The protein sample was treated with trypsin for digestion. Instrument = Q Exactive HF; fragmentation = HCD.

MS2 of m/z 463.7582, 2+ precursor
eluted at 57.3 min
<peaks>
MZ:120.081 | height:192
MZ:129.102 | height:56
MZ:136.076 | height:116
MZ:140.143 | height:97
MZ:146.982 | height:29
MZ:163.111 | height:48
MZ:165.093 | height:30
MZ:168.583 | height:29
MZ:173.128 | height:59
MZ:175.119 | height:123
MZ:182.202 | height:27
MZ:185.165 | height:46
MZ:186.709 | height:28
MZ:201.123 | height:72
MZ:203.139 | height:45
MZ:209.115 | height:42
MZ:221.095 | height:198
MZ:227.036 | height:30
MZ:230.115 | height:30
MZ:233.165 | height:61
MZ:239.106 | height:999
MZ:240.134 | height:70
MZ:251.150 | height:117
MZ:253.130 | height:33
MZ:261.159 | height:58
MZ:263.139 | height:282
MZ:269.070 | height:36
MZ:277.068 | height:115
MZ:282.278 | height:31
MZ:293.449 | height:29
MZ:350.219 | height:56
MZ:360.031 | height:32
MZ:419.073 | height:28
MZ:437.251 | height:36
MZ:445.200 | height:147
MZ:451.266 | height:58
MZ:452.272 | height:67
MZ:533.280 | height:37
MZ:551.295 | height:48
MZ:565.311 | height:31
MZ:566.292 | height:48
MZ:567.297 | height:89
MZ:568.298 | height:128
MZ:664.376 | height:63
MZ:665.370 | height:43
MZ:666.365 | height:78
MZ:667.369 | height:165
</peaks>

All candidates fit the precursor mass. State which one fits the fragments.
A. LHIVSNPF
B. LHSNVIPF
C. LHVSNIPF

C
The b and y ions that match come to 3 for A, 4 for B and 6 for C.

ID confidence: 0.95
Ions assigned:
120.081,immonium F
251.150,b2
263.139,y2
350.219,b3
437.251,b4
533.280,b5-H2O
551.295,b5
664.376,b6